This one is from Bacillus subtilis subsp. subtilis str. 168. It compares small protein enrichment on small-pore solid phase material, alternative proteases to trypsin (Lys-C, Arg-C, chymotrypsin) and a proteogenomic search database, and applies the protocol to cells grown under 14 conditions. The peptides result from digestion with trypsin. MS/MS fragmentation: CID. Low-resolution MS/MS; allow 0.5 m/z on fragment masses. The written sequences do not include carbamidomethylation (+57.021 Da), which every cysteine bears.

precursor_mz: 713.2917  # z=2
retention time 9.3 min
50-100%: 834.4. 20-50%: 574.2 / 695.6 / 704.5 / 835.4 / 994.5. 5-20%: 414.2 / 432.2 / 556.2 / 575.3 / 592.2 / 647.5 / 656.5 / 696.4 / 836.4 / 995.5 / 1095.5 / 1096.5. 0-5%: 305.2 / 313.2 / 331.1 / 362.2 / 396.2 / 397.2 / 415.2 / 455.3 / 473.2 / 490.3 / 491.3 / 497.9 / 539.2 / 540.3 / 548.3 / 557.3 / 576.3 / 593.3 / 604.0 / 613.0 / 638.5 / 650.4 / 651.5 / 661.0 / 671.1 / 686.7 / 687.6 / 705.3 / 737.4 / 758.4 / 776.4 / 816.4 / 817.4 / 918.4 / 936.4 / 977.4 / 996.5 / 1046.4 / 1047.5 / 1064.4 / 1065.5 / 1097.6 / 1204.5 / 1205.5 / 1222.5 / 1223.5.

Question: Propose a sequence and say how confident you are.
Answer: GGSETCPSCQGTGK (prob. 0.99)

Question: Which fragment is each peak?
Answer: y8+ = 834.4 | prec-H2O++ = 704.5 | y8+ M+1 = 835.4 | y9+ = 994.5 | b6-H2O+ = 574.2 | b6+ = 592.2 | y10+ = 1095.5 | y9+ M+1 = 995.5 | b6-H2O+ M+1 = 575.3 | b5-H2O+ = 414.2 | y10+ M+1 = 1096.5 | b5+ = 432.2 | y12++ = 656.5 | y4+ = 362.2 | y8-H2O+ = 816.4 | y6+ = 650.4 | b10+ = 1064.4 | b6+ M+1 = 593.3 | y5+ = 490.3 | y9++ = 497.9 | b12+ = 1222.5 | y10++ = 548.3 | y7+ = 737.4 | b10-H2O+ = 1046.4 | b4-H2O+ = 313.2 | b9+ = 936.4 | y5-NH3+ = 473.2 | b12-H2O+ = 1204.5 | y9-NH3+ = 977.4 | b5-H2O+ M+1 = 415.2 | b10+ M+1 = 1065.5 | y6+ M+1 = 651.5 | y3+ = 305.2 | b12+ M+1 = 1223.5 | b10-H2O+ M+1 = 1047.5 | y5+ M+1 = 491.3

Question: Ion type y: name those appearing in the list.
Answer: y3, y4, y5, y6, y7, y8, y9, y10 and y12.

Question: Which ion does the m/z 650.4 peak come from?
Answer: The ion observed at m/z 650.4 is y6+. It represents the last 6 residues (CQGTGK), charge 1+.

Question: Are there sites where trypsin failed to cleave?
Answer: No missed sites.

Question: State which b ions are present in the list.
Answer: b5, b6, b9, b10 and b12.